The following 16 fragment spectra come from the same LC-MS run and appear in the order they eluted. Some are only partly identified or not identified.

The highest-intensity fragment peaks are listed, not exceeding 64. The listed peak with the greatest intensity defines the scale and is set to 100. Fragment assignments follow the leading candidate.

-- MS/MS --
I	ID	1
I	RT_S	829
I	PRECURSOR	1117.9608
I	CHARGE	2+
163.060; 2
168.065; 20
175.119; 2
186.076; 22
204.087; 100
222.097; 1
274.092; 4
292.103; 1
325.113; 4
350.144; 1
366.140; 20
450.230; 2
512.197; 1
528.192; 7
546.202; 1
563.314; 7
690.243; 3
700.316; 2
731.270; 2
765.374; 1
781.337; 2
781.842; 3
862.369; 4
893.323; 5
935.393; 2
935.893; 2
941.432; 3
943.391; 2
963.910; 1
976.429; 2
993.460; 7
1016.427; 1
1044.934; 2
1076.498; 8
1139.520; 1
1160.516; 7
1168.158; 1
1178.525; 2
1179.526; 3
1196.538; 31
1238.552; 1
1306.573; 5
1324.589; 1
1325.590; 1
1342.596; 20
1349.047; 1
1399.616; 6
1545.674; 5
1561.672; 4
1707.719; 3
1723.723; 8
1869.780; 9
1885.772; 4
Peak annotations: y1+ +R 175.119; y4+ +SST 450.230; y5+ +I 563.314; y7+ +SD 765.374; ox HexNAc-2H2O 168.065; ox HexNAc-H2O 186.076; ox HexNAc 204.087; ox HexHexNAc 366.140; ox HexHexNAcFuc 512.197; ox Hex2HexNAc 528.192; Y2++ 700.316; Y3++ 781.337; Y4++ 862.369; Y5++ 943.391; Y0+ 993.460; Y1+ 1196.538; Y1+Fuc+ 1342.596; Y2+ 1399.616; Y2+Fuc+ 1545.674; Y3+ 1561.672; Y4+ 1723.723; Y5+ 1885.772; Y3++ 13C 781.842
Peptide call: NNSDISSTR plus an N-glycan near 1241 Da; its composition is open - highly likely

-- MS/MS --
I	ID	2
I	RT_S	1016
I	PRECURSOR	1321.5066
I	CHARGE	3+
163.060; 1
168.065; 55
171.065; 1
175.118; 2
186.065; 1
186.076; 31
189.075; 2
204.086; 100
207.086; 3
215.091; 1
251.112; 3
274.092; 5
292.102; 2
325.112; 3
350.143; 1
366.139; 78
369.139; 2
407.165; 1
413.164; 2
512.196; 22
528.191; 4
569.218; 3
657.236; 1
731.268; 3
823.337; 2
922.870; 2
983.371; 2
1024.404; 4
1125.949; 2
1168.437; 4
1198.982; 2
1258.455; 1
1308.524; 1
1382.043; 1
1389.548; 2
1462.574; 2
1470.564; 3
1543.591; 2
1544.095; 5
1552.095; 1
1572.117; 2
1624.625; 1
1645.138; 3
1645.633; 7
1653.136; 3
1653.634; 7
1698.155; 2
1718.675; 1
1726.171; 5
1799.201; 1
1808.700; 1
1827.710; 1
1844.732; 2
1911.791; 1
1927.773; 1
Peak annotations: y1+ +R 175.118; y7+ 823.337; y8+ +C[+57.0215] 983.371; y10+ +GQ 1168.437; ox HexNAc-2H2O 168.065; ox HexNAc-H2O 186.076; ox HexNAc 204.086; ox HexHexNAc 366.139; ox HexHexNAcFuc 512.196; ox Hex2HexNAc 528.191; Y0++ 922.870; Y1++ 1024.404; Y2++ 1125.949; Y2+Fuc++ 1198.982; Y0+ 1844.732
Peptide call: FANNTEGQC[+57.0215]GTC[+57.0215]TNDR with an N-glycan of about 2118 Da, composition not settled - highly likely

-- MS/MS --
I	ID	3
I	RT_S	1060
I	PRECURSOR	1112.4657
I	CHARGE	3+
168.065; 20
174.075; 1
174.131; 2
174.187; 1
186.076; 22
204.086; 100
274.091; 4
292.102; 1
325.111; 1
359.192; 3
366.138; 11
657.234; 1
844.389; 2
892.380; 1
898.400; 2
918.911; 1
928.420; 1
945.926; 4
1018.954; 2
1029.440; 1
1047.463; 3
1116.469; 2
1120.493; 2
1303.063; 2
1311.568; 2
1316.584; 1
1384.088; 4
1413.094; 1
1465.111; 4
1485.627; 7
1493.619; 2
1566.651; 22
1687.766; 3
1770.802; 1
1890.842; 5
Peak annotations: y3+ +PDK 359.192; y8+ 892.380; y9+ +H 1029.440; y10+ +S 1116.469; y12+ +SI 1316.584; b13-H2O+ 1311.568; ox HexNAc-2H2O 168.065; ox HexNAc-H2O 186.076; ox HexNAc 204.086; ox HexHexNAc 366.138; Y0++ 844.389; Y1++ 945.926; Y1+Fuc++ 1018.954; Y2++ 1047.463; Y2+Fuc++ 1120.493; Y0+ 1687.766; Y1+ 1890.842
Peptide call: NASVSISHNSC[+57.0215]TAPDK carrying about 1648 Da of N-glycan of unsettled composition - highly likely

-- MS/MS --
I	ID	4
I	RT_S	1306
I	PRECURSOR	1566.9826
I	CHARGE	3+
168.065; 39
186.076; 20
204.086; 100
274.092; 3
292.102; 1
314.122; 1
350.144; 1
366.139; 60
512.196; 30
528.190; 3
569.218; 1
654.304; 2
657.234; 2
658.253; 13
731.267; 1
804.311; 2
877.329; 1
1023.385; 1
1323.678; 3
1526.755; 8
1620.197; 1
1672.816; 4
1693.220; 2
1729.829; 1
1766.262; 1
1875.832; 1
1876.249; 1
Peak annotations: nothing assigned
Peptide call: no confident match

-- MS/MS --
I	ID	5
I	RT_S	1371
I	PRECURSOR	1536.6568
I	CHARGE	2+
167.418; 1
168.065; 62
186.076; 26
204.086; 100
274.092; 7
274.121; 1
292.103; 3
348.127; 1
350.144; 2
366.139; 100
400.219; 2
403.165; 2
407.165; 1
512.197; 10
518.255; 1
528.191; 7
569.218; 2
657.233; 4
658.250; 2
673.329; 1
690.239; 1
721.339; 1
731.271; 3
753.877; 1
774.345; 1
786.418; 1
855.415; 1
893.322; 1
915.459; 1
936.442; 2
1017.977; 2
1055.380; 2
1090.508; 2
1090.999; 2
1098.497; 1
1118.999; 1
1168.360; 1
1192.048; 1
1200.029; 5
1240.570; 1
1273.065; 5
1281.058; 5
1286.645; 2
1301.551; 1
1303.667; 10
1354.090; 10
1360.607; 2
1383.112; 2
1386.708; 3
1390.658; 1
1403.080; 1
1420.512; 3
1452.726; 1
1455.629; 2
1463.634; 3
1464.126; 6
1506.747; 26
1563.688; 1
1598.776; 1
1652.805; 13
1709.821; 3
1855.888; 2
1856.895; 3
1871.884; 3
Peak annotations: y4+ 518.255; b4+ 400.219; b6+ +IC[+57.0215] 673.329; b7+ +L 786.418; b8+ +E 915.459; y6-NH3+ 774.345; ox HexNAc-2H2O 168.065; ox HexNAc-H2O 186.076; ox HexNAc 204.086; ox HexHexNAc 366.139; ox HexHexNAcFuc 512.197; ox Hex2HexNAc 528.191; Y1++ 753.877; Y2++ 855.415; Y3++ 936.442; Y5++ 1098.497; Y0+ 1303.667; Y1+ 1506.747; Y1+Fuc+ 1652.805; Y2+ 1709.821; Y2+Fuc+ 1855.888; Y3+ 1871.884; int(IC[+57.0215]) 274.121; int(C[+57.0215]LE) 403.165; Y2+Fuc+ 13C 1856.895
Peptide call: LTQGIC[+57.0215]LEQNK, glycosylated (about 1769 Da of glycan, composition uncertain) - highly likely

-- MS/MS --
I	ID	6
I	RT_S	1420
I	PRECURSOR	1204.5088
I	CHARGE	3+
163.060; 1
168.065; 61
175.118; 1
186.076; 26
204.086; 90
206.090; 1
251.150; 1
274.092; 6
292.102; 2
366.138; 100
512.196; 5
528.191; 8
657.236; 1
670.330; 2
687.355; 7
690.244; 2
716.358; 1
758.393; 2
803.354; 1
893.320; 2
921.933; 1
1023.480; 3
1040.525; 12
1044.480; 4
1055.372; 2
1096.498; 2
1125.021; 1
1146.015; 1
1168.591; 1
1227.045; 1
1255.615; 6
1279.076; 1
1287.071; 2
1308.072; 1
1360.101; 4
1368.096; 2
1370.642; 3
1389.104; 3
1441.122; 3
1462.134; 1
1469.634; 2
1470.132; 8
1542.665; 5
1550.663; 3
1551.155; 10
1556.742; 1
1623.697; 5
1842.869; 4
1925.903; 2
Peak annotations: y1+ +R 175.118; y7+ 687.355; y8+ +A 758.393; y12+ 1040.525; y14+ +GA 1168.591; y15+ +S 1255.615; y16+ +D 1370.642; y18+ +SV 1556.742; b9+ 803.354; y7-NH3+ 670.330; ox HexNAc-2H2O 168.065; ox HexNAc-H2O 186.076; ox HexNAc 204.086; ox HexHexNAc 366.138; ox HexHexNAcFuc 512.196; ox Hex2HexNAc 528.191; Y0++ 921.933; Y1+Fuc++ 1096.498; Y2++ 1125.021; Y4++ 1287.071; Y5++ 1368.096; Y0+ 1842.869
Peptide call: NATSVDSGAPGGAAPGGPGFR carrying about 1769 Da of N-glycan of unsettled composition - highly likely

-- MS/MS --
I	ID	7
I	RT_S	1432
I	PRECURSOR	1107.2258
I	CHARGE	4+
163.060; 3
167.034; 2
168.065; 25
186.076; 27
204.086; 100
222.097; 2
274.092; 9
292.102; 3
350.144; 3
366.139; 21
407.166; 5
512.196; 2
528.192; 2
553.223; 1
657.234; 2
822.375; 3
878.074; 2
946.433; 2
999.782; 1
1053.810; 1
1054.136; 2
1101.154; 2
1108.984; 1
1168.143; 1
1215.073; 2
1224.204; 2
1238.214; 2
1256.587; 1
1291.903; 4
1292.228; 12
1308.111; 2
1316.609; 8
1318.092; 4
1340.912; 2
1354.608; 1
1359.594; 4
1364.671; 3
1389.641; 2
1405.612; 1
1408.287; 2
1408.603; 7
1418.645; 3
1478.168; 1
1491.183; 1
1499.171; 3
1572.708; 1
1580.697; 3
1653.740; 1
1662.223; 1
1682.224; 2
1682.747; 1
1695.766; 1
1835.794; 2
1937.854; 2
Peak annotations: nothing assigned
Peptide call: unassigned

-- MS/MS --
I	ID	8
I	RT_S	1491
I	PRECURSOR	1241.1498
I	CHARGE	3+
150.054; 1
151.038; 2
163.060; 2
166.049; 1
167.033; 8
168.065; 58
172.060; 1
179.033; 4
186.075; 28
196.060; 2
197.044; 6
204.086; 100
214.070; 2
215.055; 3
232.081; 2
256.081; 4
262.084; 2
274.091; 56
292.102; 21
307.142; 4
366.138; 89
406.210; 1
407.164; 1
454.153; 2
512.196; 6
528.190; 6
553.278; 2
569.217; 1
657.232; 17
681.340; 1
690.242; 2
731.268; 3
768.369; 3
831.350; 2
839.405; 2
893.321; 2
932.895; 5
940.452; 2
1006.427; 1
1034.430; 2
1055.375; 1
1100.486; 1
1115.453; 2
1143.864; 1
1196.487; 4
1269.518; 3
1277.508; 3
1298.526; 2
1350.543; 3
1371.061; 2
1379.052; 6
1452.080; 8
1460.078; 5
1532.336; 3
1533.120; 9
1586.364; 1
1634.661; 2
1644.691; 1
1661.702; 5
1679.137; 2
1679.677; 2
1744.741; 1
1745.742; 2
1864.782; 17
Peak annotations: y2+ +C[+57.0215]K 307.142; y3+ +V 406.210; y4+ +F 553.278; y5+ +Q 681.340; y6+ +S 768.369; y7+ +A 839.405; y8+ +T 940.452; y9+ +C[+57.0215] 1100.486; b2+ +TC[+57.0215] 262.084; ox HexNAc-2H2O 168.065; ox HexNAc-H2O 186.075; ox HexNAc 204.086; ox NeuAc-H2O 274.091; ox NeuAc 292.102; ox HexHexNAc 366.138; ox HexHexNAcFuc 512.196; ox Hex2HexNAc 528.190; ox HexHexNAcNeuAc 657.232; Y0++ 831.350; Y1++ 932.895; Y2++ 1034.430; Y3++ 1115.453; Y4++ 1196.487; Y5++ 1277.508; Y0+ 1661.702; Y1+ 1864.782
Peptide call: TC[+57.0215]VSN[+2059.7349]C[+57.0215]TASQFVC[+57.0215]K - highly likely
Matched intensity: 81%

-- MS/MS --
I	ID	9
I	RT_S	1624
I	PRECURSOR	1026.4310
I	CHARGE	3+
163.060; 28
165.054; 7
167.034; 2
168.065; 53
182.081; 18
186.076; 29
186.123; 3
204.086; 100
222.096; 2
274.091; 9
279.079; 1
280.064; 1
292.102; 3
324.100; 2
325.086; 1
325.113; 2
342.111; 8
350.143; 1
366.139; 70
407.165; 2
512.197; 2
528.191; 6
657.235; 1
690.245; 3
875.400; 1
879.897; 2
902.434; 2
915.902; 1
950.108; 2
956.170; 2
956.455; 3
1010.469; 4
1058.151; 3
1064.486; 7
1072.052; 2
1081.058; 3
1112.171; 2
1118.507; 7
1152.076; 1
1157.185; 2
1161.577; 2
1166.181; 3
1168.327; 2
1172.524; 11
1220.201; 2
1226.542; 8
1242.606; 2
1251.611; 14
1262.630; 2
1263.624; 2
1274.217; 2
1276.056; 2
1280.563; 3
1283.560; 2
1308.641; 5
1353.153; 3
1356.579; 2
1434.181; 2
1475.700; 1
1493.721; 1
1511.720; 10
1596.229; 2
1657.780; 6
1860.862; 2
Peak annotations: nothing assigned
Peptide call: none found

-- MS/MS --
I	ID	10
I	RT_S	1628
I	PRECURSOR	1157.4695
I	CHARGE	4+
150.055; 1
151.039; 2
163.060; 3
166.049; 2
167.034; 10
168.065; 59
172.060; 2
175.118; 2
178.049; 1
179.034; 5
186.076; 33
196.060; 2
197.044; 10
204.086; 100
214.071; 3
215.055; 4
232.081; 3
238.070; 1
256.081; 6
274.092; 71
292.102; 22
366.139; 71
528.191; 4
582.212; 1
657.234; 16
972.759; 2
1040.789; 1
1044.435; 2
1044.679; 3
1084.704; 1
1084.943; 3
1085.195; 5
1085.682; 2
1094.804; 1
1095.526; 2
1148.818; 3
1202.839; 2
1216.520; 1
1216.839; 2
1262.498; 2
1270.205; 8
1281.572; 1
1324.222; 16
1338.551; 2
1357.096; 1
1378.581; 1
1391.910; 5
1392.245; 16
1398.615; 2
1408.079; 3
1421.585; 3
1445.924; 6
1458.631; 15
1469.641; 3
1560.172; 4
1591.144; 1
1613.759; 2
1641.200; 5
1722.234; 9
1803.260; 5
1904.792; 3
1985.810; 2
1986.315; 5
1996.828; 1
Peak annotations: nothing assigned
Peptide call: unidentified

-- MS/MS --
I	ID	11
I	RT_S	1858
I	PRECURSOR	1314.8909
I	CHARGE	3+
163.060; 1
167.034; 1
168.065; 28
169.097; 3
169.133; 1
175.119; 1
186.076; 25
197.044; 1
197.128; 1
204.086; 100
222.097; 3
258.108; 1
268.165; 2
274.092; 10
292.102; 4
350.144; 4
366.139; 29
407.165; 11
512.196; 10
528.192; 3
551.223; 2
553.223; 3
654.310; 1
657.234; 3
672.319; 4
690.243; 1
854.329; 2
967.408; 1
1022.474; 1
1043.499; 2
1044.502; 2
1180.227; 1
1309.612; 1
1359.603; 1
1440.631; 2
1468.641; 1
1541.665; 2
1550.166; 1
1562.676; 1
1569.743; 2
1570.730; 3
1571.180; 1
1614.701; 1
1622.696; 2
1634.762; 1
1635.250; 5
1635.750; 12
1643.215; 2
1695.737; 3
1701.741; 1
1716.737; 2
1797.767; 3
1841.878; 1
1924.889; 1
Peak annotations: nothing assigned
Peptide call: no peptide assigned

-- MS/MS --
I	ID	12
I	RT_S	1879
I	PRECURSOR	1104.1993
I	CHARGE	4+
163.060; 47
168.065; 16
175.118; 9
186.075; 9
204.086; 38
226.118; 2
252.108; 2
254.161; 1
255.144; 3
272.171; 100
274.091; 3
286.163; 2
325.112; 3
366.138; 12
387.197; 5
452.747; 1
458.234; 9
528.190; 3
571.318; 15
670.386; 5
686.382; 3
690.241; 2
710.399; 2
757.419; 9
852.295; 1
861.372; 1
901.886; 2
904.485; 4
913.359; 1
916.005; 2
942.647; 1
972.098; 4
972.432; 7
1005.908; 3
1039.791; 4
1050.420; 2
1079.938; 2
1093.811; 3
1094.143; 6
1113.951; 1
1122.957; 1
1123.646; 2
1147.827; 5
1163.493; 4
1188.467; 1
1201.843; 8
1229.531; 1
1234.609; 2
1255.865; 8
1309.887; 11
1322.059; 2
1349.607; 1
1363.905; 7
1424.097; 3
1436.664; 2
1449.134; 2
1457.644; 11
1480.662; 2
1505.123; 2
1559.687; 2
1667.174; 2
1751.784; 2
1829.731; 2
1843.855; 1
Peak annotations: y1+ +R 175.118; y2+ +P 272.171; y3+ +D 387.197; y4+ +A 458.234; y5+ +I 571.318; y5++ 286.163; y6+ +V 670.386; y7+ +S 757.419; y8+ +F 904.485; y8++ 452.747; y11+ +SNE 1234.609; y13+ +SD 1436.664; y15+ +WE 1751.784; b2+ +HN 252.108; y2-H2O+ 254.161; y2-NH3+ 255.144; ox HexNAc-2H2O 168.065; ox HexNAc-H2O 186.075; ox HexNAc 204.086; ox HexHexNAc 366.138; ox Hex2HexNAc 528.190; Y1+++ 972.098; Y2+++ 1039.791; Y3+++ 1093.811; Y4+++ 1147.827; Y5+++ 1201.843; Y1++ 1457.644; Y1+++ 13C 972.432; Y3+++ 13C 1094.143
Peptide call: HNN[+1702.5813]DTQHIWESDSNEFSVIADPR - highly likely
Matched intensity: 69%

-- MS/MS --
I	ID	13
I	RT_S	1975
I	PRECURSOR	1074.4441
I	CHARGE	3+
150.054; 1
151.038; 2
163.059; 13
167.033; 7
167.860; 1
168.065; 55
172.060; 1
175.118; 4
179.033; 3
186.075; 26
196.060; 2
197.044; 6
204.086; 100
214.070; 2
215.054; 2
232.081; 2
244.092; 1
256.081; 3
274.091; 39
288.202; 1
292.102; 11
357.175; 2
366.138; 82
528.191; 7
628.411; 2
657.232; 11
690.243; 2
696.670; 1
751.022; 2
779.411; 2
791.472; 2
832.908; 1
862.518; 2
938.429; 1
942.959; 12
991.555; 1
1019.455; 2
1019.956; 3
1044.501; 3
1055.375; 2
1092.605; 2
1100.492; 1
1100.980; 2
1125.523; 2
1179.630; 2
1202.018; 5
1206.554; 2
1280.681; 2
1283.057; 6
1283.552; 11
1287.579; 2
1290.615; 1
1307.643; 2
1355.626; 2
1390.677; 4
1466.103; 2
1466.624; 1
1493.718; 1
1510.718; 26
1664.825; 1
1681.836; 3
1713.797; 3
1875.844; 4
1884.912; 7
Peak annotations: y1+ +R 175.118; b2+ +NE 244.092; b3+ +L 357.175; ox HexNAc-2H2O 168.065; ox HexNAc-H2O 186.075; ox HexNAc 204.086; ox NeuAc-H2O 274.091; ox NeuAc 292.102; ox HexHexNAc 366.138; ox Hex2HexNAc 528.191; ox HexHexNAcNeuAc 657.232; Y3++ 938.429; Y4++ 1019.455; Y5++ 1100.492; Y0+ 1307.643; Y1+ 1510.718; Y2+ 1713.797; Y3+ 1875.844; Y4++ 13C 1019.956
Peptide call: NELMLN[+1913.6770]SSLMR - highly likely
Matched intensity: 73%

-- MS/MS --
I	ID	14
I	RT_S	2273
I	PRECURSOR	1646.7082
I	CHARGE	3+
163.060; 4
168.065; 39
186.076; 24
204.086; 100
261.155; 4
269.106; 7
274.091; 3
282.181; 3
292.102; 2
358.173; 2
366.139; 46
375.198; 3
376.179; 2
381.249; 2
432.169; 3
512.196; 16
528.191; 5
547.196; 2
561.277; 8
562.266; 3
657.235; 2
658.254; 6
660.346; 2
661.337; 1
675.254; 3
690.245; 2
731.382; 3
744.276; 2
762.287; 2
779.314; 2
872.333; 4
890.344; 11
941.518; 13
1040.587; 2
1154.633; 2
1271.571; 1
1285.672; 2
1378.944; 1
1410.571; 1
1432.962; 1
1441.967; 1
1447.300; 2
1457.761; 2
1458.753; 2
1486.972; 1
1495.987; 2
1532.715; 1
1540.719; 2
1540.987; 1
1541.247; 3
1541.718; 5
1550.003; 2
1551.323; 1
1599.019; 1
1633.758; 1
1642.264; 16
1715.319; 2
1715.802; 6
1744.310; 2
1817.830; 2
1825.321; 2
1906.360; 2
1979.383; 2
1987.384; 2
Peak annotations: y3+ +GGK 261.155; y4+ +N 375.198; y5+ +W 561.277; y6+ +V 660.346; y7+ +A 731.382; y9+ +PI 941.518; y10+ +V 1040.587; y11+ +N 1154.633; y12+ +M 1285.672; y14+ +TA 1457.761; b2+ +MH 269.106; b3+ +Y 432.169; b4+ +D 547.196; b5+ +Q 675.254; b6+ +S 762.287; b7+ +Q 890.344; b11+ 1410.571; y4-NH3+ 358.173; b6-H2O+ 744.276; b7-H2O+ 872.333; ox HexNAc-2H2O 168.065; ox HexNAc-H2O 186.076; ox HexNAc 204.086; ox NeuAc-H2O 274.091; ox NeuAc 292.102; ox HexHexNAc 366.139; ox HexHexNAcFuc 512.196; ox Hex2HexNAc 528.191; ox HexHexNAcNeuAc 657.235; Y0++ 1540.719; Y1++ 1642.264; int(PIA) 282.181; int(VPIA) 381.249; y14+ 13C 1458.753
Peptide call: MHYDQSQPPYYN[+1856.6556]VTAMNVPIAVWNGGK as its M+1 isotope - highly likely
Matched intensity: 84%

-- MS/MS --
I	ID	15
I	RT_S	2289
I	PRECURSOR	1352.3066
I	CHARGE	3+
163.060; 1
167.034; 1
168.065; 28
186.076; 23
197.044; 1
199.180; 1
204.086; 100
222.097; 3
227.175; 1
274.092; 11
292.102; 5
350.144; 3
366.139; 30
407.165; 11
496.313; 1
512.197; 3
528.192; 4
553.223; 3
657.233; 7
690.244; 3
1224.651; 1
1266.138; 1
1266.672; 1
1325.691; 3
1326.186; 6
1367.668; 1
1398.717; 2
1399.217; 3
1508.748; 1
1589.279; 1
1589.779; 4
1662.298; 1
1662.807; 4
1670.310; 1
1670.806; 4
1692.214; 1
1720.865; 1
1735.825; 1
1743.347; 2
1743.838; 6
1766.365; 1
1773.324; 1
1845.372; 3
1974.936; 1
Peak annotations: nothing assigned
Peptide call: no reliable match

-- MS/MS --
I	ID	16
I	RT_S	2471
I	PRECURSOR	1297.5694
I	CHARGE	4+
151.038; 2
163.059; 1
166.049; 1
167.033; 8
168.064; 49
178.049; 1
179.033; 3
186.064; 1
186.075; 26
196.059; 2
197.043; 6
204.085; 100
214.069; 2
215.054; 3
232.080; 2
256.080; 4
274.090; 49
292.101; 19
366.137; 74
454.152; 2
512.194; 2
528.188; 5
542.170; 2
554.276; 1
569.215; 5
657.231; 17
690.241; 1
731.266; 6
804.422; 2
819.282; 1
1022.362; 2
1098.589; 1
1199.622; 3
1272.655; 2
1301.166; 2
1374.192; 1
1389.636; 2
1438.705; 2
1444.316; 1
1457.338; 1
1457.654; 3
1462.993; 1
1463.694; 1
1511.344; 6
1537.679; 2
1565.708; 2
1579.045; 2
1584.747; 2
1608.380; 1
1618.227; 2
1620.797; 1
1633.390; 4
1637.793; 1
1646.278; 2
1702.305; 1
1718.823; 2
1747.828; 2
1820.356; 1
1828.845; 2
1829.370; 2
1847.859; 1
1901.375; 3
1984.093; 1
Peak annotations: nothing assigned
Peptide call: no reliable match

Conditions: Peptides were produced with trypsin as the protease. The experiment used HCD for fragmentation.